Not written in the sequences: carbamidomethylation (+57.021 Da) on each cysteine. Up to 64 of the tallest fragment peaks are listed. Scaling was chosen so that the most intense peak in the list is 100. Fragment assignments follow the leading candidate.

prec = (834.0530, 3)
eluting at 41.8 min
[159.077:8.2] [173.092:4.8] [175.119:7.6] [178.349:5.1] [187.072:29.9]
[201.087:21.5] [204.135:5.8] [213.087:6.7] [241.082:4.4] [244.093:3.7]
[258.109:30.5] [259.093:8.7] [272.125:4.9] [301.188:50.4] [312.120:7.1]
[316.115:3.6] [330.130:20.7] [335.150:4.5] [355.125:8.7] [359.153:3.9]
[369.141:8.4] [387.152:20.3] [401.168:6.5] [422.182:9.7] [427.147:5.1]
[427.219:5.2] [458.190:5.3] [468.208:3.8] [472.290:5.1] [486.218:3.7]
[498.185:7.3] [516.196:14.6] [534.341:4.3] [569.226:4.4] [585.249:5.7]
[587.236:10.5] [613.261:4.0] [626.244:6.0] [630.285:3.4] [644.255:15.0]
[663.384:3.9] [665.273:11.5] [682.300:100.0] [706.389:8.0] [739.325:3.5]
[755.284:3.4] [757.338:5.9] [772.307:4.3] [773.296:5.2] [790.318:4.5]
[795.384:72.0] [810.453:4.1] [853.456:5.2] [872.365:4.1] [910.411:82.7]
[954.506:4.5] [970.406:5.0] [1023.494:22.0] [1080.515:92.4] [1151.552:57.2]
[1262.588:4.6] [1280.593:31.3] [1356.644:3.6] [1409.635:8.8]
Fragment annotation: b2 at 159.077, y2 at 204.135, y3 at 301.188, y4 at 472.290, b7-NH3 at 613.261, b7 at 630.285, y6 at 706.389, b8-H2O at 772.307, b8-NH3 at 773.296, b8 at 790.318, y7 at 853.456, y8 at 954.506, b10-H2O at 970.406
Top hit: GTGTANQCPTIDGGSETFSFK(+43.01)PGK (confidence 35%)
Observed mass: 2499.137 Da

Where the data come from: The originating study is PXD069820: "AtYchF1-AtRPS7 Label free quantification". The sample material stems from Arabidopsis thaliana. Recorded for this sample: material: whole seedlings; time: 11 days old. Digested with trypsin. Fragmentation: HCD; instrument: Orbitrap Fusion Lumos.